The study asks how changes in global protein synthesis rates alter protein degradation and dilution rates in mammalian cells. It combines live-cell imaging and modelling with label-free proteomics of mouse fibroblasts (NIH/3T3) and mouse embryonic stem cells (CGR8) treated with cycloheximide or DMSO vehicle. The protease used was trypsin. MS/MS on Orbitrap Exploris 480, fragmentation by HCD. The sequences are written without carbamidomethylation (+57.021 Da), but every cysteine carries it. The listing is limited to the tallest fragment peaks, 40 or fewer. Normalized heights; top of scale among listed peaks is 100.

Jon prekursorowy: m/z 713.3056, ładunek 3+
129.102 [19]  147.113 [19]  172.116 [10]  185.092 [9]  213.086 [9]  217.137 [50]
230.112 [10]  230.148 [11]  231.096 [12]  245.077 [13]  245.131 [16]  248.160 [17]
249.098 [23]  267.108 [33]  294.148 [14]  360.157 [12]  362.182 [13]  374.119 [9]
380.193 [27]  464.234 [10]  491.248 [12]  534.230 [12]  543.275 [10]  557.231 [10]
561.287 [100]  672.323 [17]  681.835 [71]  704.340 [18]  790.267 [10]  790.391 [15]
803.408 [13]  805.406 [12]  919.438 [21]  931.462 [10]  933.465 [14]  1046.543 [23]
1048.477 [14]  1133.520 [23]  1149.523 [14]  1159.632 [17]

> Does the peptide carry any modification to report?
No modification to report.

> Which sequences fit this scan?
1) MLDEEGDAQTEETQPSETK	0.99

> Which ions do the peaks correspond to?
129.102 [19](y1-18)  147.113 [19](y1)  172.116 [10](?)  185.092 [9](internal-PS)  213.086 [9](internal-TE-18)  217.137 [50](a2)
230.112 [10](internal-QT)  230.148 [11](y2-18)  231.096 [12](internal-TE)  245.077 [13](internal-DE)  245.131 [16](b2)  248.160 [17](y2)
249.098 [23](?)  267.108 [33](?)  294.148 [14](?)  360.157 [12](b3)  362.182 [13](?)  374.119 [9](internal-DEE)
380.193 [27](?)  464.234 [10](y4)  491.248 [12](?)  534.230 [12](?)  543.275 [10](y5-18)  557.231 [10](?)
561.287 [100](y5)  672.323 [17](y6-17)  681.835 [71](?)  704.340 [18](?)  790.267 [10](?)  790.391 [15](y7)
803.408 [13](?)  805.406 [12](?)  919.438 [21](y8)  931.462 [10](?)  933.465 [14](?)  1046.543 [23](?)
1048.477 [14](y9)  1133.520 [23](?)  1149.523 [14](y10)  1159.632 [17](?)

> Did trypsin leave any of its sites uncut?
No, none.

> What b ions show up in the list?
b2 and b3.

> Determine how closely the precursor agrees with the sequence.
The expected m/z is 713.3074, making the error -2.6 ppm.

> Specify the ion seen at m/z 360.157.
m/z 360.157 represents b3, namely the first 3 residues (MLD), charge 1+.